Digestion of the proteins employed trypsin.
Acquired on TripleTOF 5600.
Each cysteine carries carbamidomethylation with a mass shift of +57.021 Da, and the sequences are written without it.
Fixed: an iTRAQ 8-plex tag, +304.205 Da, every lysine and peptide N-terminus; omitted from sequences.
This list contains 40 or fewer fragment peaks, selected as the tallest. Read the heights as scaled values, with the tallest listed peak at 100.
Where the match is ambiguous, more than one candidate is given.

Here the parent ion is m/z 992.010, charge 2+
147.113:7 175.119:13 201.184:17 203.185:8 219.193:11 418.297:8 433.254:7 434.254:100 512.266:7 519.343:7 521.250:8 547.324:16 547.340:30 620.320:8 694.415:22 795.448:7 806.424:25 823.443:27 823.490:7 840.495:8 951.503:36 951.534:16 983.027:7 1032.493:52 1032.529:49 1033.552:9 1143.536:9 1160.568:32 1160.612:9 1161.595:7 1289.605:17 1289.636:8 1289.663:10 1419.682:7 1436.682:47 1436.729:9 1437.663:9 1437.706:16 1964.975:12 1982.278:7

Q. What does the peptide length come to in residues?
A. Residues: 14.

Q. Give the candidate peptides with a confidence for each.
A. EIFEQPESVVNTMR (0.99)

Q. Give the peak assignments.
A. b1 = 434.25; y9 = 1032.53; y12 = 1436.68; b5 = 951.50; y10 = 1160.57; b2 = 547.34; b4 = 823.44; y7 = 806.42; b3 = 694.42; y11 = 1289.61; y1 = 175.12; y10-17 = 1143.54; y4 = 521.25; y5 = 620.32; y12-17 = 1419.68; a2 = 519.34

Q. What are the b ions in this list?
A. b1, b2, b3, b4 and b5.

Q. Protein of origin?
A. Glutamine--fructose-6-phosphate aminotransferase [isomerizing] 1 (Gfpt1, P47856), residues 344 to 357.